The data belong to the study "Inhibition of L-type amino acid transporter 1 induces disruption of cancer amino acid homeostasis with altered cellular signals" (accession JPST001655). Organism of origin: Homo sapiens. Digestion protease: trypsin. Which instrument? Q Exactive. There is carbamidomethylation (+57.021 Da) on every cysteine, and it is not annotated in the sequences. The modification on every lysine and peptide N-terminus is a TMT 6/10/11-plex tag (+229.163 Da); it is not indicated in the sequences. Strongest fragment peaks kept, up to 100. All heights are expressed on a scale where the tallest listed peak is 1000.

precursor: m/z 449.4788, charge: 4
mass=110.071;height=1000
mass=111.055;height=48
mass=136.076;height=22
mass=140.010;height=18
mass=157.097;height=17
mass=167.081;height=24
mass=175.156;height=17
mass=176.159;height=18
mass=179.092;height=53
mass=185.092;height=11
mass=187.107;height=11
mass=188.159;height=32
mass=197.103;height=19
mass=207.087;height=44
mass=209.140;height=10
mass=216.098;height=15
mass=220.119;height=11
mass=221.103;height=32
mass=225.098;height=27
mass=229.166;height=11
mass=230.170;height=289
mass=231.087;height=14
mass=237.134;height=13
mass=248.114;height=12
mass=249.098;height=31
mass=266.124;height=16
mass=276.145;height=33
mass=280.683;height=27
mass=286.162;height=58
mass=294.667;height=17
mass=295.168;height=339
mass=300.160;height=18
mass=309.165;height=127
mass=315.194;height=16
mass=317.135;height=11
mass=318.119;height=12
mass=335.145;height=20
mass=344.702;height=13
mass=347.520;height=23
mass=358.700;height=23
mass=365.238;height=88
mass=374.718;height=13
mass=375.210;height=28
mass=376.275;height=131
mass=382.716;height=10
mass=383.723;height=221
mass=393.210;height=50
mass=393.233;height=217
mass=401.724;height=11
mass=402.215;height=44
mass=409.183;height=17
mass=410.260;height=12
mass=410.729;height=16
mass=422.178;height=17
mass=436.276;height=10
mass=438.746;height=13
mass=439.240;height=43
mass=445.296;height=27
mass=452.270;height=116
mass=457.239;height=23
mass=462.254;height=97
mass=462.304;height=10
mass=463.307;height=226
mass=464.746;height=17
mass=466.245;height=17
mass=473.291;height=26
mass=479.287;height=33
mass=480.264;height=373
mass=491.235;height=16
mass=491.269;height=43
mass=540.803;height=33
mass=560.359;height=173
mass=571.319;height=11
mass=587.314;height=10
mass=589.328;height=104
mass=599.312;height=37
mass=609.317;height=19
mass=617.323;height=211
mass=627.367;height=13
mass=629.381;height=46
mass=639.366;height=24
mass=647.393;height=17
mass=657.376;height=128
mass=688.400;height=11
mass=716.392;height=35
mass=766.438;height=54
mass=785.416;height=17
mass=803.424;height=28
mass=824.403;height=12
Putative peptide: YSHVSQHS(+79.97)PSK
Posterior probability: 99%
Other possibilities: nothing close
Mods: phosphorylation on S8
Monoisotopic mass: 1793.8867 Da
Explained intensity: 75%
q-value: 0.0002
Protein: Protein RRP5 homolog (PDCD11, Q14690)
Observed mass: 1793.886 Da
Residues whose order the peaks leave open: H7-S8
Ions assigned: 110.071 (imm(H)), 136.076 (imm(Y)), 157.097 (int. PS-CO), 167.081 (int. PS-H2O), 185.092 (int. PS), 187.107 (int. VS), 197.103 (int. SH-CO), 207.087 (int. SH-H2O), 209.140 (int. HV-CO), 216.098 (int. SQ), 225.098 (int. SH), 230.170 (cleaved tag), 237.134 (int. HV), 266.124 (int. QH), 280.683 (y3²⁺), 300.160 (b3-H2O²⁺), 309.165 (b3²⁺), 315.194 (y4-H3PO4²⁺), 358.700 (b4²⁺), 365.238 (a1), 376.275 (y1), 383.723 (y5-H3PO4²⁺), 393.210 (b5-H2O²⁺), 393.233 (b1), 402.215 (b5²⁺), 445.296 (y2-H2O), 452.270 (a2), 457.239 (b6-H2O²⁺), 462.254 (b2-H2O), 463.307 (y2), 466.245 (b6²⁺), 480.264 (b2), 491.269 (y7-H3PO4²⁺), 540.803 (y8-H3PO4²⁺), 560.359 (y3), 589.328 (a3), 599.312 (b3-H2O), 617.323 (b3), 629.381 (y4-H3PO4), 688.400 (a4), 716.392 (b4), 766.438 (y5-H3PO4), 785.416 (b5-H2O), 803.424 (b5)